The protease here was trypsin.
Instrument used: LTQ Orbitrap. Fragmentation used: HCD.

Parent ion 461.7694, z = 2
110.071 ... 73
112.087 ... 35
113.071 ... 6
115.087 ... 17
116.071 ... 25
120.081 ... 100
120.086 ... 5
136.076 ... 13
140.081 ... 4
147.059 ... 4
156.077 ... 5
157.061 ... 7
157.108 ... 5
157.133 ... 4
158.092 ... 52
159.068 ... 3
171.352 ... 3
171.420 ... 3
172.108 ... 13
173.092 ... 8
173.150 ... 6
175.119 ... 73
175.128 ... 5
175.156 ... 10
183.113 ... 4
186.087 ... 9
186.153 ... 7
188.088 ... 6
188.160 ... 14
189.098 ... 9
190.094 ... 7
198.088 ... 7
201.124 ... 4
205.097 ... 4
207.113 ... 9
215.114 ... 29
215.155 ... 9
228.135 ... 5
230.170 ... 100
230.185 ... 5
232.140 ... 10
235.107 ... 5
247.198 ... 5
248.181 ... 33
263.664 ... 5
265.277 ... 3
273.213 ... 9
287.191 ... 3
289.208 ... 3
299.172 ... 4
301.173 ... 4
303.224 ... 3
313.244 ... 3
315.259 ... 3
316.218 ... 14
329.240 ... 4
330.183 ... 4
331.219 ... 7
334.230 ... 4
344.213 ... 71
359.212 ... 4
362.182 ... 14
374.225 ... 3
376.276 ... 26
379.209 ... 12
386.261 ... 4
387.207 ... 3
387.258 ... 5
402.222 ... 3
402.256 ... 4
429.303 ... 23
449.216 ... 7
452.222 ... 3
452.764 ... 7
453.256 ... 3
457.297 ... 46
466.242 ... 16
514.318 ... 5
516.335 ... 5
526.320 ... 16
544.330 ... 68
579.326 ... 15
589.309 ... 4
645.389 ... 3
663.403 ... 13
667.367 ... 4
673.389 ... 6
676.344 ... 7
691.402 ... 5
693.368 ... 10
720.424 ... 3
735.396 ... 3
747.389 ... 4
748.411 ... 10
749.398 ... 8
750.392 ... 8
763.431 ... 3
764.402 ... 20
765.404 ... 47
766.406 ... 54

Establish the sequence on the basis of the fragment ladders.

Precursor at m/z 461.7694 and 2+, hence neutral mass 921.524 Da.

y ions read from the C-terminal end; the starting point is water plus a proton (19.018):
y1 175.119: +156.101 = R
y2 232.140: +57.021 = G
y3 379.209: +147.069 = F
y4 466.242: +87.033 = S
y5 579.326: +113.084 = L/I
Gap from the last y ion to MH+: 343.21 = tentatively N, or G + G, after taking off the terminal +229.16

b series read N-terminus first; origin at a proton (1.007):
b1 287.191: +286.184 = G with the terminal +229.16
b2 344.213: +57.022 = G
b3 457.297: +113.084 = L/I
b4 544.330: +87.033 = S
b5 691.402: +147.072 = F
Remaining mass between the last b ion and MH+ - H2O: 213.12 = a gap (could be G + R, or N + V, in either order)

Sequence matched: [TMT6plex]-GGISFGR (theoretical mass 921.524 Da). These steps cannot tell L from I.

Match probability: 0.99
Peaks accounted for:
112.087,immonium R-NH3
120.081,immonium F
157.108,y1-H2O
158.092,y1-NH3
175.119,y1
183.113,internal IS-H2O
201.124,internal IS
205.097,internal FG
207.113,internal SF-CO
215.114,y2-NH3
230.170,tag ion
232.140,y2
235.107,internal SF
287.191,b1
316.218,a2
344.213,b2
362.182,y3-NH3
379.209,y3
429.303,a3
449.216,y4-NH3
452.764,precursor-H2O++
453.256,precursor-NH3++
457.297,b3
466.242,y4
516.335,a4
526.320,b4-H2O
544.330,b4
579.326,y5
663.403,a5
673.389,b5-H2O
691.402,b5